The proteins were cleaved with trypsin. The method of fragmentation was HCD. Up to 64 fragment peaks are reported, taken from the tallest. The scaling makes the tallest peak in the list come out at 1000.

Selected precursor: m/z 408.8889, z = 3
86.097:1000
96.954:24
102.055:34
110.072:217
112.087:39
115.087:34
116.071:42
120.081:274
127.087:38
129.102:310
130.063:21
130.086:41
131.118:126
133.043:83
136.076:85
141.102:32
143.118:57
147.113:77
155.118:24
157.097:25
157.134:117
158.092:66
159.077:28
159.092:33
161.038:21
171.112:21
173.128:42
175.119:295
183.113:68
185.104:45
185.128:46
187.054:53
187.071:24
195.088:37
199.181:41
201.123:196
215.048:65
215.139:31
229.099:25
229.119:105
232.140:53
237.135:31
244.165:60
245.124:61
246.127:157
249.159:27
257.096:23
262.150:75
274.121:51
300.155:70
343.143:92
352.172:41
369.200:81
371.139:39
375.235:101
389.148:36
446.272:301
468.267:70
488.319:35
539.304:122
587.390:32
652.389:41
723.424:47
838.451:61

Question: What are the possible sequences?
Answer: LC(+57.02)LDALAVHGR [0.99]

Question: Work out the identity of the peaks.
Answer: y1 at 175.12 | y2 at 232.14 | y3 at 369.20 | y3++ at 185.10 | y4 at 468.27 | y5 at 539.30 | y6 at 652.39 | y7 at 723.42 | y8 at 838.45 | b2 at 274.12 | y1-NH3 at 158.09 | y3-NH3 at 352.17 | a2 at 246.13 | int AV-CO at 143.12 | int AL-CO at 157.13 | int DA-CO at 159.08 | int AV at 171.11 | int AL at 185.13 | int DA at 187.07 | int HG at 195.09 | int LD-CO at 201.12 | int LD at 229.12 | int VH at 237.14 | int LDA at 300.16 | int C(+57.02)LD at 389.15 | imm L/I at 86.10 | imm H at 110.07 | imm R-NH3 at 112.09 | imm C(cam) at 133.04

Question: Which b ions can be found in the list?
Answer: b2.

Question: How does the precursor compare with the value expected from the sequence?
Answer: Calc. m/z 408.8888, error +0.3 ppm.